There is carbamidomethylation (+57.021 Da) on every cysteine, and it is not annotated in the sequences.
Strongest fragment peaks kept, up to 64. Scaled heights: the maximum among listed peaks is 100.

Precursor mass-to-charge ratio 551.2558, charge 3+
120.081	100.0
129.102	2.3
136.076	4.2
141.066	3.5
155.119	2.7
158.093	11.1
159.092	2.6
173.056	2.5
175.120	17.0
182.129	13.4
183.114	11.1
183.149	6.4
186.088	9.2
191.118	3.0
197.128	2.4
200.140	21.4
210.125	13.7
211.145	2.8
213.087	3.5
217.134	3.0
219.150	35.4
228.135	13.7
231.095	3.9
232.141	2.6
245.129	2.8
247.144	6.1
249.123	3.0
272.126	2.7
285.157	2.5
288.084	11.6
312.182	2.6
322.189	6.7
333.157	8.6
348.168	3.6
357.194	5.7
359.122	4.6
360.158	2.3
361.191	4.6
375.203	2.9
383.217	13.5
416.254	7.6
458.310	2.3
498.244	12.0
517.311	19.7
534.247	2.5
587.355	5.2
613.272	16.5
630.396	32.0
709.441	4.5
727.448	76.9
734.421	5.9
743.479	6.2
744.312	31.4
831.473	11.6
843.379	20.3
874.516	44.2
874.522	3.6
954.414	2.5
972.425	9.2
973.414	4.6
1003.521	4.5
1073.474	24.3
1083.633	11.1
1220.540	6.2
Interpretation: FVNAFTEVMDDAHR
ID confidence: very high
Molecular formula: C72H106N20O23S
Mass error: -0.3 ppm
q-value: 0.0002
Source protein: Putrescine aminotransferase (patA1, A0ABY3YVX3)
Position in protein: 427-440
Precursor neutral mass: 1650.746 Da
Stretches of unproven order: F1-V2
Peaks accounted for: 175.120 [y1], 312.182 [y2], 383.217 [y3], 498.244 [y4], 613.272 [y5], 744.312 [y6], 843.379 [y7], 972.425 [y8], 1073.474 [y9], 1220.540 [y10], 247.144 [b2], 361.191 [b3], 158.093 [y1-NH3], 954.414 [y8-H2O], 219.150 [a2], 186.088 [int(NA)], 249.123 [int(FT)], 285.157 [int(VNA)], 333.157 [int(NAF)], 360.158 [int(EVM)], 120.081 [imm. F]

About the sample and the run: Source organism: Streptomyces rimosus subsp. rimosus. Sample details: material: cells. Protein cleavage by trypsin. The instrument used was Q Exactive HF. These are deconvoluted peaks, so an ion of higher charge, the precursor included, can appear at its 1+ m/z.